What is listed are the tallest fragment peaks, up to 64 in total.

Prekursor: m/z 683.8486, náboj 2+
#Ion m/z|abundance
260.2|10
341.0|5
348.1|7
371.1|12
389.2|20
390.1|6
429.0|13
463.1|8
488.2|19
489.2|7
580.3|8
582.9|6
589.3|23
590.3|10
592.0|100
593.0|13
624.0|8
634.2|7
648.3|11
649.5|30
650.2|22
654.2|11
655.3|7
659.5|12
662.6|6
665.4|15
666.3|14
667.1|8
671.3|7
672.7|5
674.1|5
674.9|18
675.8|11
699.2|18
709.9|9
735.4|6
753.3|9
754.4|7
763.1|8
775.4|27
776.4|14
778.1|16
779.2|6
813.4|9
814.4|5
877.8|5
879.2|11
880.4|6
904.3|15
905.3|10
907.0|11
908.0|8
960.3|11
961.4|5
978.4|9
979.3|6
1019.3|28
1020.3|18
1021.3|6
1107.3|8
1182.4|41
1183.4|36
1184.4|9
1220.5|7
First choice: ALYDEWTVELK
Confidence in the match: very high
Mods: none
Chemical formula: C64H95N13O20
Calculated mass: 1365.6816 Da
Precursor error: +0.7 ppm
Explained intensity: 62%
Bond coverage: 10 of 10
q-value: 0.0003
Precursor neutral mass: 1365.683 Da
Stretches of unproven order: none
What each peak is: [(260.2, "y2"), (389.2, "y3"), (488.2, "y4"), (589.3, "y5"), (775.4, "y6"), (904.3, "y7"), (1019.3, "y8"), (1182.4, "y9"), (648.3, "y10++"), (348.1, "b3"), (463.1, "b4"), (778.1, "b6"), (879.2, "b7"), (978.4, "b8"), (1107.3, "b9"), (1220.5, "b10"), (371.1, "y3-H2O"), (960.3, "b8-H2O"), (592.0, "b5 or y9++"), (674.9, "prec-H2O++"), (390.1, "y3 13C"), (489.2, "y4 13C"), (590.3, "y5 13C"), (776.4, "y6 13C"), (779.2, "b6 13C"), (880.4, "b7 13C"), (905.3, "y7 13C"), (961.4, "b8-H2O 13C"), (979.3, "b8 13C"), (1020.3, "y8 13C"), (1183.4, "y9 13C")]

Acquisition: The enzyme used for digestion was trypsin. Method used for fragmentation: CID. Fragments were measured at unit resolution, so match them within 0.5 m/z.